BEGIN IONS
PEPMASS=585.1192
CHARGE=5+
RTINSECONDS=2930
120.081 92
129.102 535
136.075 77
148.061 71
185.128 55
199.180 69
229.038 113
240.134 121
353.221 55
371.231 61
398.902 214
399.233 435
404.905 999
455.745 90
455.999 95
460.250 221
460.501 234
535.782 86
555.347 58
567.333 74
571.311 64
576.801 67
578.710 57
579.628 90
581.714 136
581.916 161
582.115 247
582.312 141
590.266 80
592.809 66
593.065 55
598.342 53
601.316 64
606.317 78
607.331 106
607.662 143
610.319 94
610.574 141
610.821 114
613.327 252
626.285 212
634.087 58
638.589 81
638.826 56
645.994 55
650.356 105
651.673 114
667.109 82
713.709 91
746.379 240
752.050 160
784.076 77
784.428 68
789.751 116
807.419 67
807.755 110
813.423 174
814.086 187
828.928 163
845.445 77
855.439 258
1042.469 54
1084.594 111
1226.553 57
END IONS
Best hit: KELLALDSVDPEGRADVRQARRDGVR
ID confidence: strong
Modifications: none | Formula: C121H209N43O41 | Precursor mass error: +0.2 ppm | Bonds covered: 8 of 25 | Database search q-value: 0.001 | Order taken from the database: K1-L3, S8-V9, P11-D16, V17-R26
Annotated peaks: b2-H2O = 240.134, b3-H2O = 353.221, b3 = 371.231, y10(3+) = 404.905, b5 = 555.347, prec-NH3(5+) = 581.714, prec-NH3(5+) M+1 = 581.916, prec-NH3(5+) M+2 = 582.115, b11-H2O(2+) = 582.312, y10-NH3(2+) = 598.342, y16(3+) = 613.327, internal PEGRAD = 626.285, y17(3+) = 651.673, y19(3+) = 713.709, y20(3+) = 752.050, y21(3+) = 789.751, y22(3+) = 813.423, b16(2+) = 855.439, b10 = 1084.594

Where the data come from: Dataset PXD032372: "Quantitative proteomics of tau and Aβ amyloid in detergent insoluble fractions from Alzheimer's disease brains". Sample: Homo sapiens. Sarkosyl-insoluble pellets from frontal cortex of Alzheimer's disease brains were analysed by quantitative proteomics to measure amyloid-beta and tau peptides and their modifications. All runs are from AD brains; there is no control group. Conditions of this sample: material: frontal cortex; clinical group: Alzheimer's disease. Proteins were cut into peptides with Lys-N. Fragmentation: HCD; instrument: Orbitrap Eclipse.